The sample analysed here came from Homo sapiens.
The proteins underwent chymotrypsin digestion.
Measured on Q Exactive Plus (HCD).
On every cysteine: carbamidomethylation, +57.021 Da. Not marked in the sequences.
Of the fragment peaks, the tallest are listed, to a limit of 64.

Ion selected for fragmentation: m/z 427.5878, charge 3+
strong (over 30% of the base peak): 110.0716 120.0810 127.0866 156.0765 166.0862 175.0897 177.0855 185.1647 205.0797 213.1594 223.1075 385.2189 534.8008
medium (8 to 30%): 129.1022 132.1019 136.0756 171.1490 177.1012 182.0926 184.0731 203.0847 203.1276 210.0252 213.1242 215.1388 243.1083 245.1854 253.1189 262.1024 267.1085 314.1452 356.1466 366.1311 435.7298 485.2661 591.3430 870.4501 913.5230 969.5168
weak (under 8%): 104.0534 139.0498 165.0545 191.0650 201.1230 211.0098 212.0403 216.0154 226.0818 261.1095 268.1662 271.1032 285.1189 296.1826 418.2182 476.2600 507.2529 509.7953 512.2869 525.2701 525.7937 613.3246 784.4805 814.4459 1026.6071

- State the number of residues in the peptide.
  11 residues in total.

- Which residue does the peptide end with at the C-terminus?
  Residue: histidine (H).

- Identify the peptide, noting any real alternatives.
  VLVVGRFPKEH [99%]

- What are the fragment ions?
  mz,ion
110.0716,imm H
120.0810,imm F
156.0765,y1+
185.1647,a2+
213.1594,b2+
267.1085,y2-H2O+
285.1189,y2+
435.7298,y7++
476.2600,y8-H2O++
485.2661,y8++
525.7937,y9-H2O++
534.8008,y9++
591.3430,y10++
870.4501,y7+
969.5168,y8+

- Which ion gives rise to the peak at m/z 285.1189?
  m/z 285.1189 is labelled y2+, which refers to the last 2 residues (EH), charge 1+.

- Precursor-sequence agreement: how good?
  Taking 427.5873 as the calculated m/z, the error equals +1.2 ppm.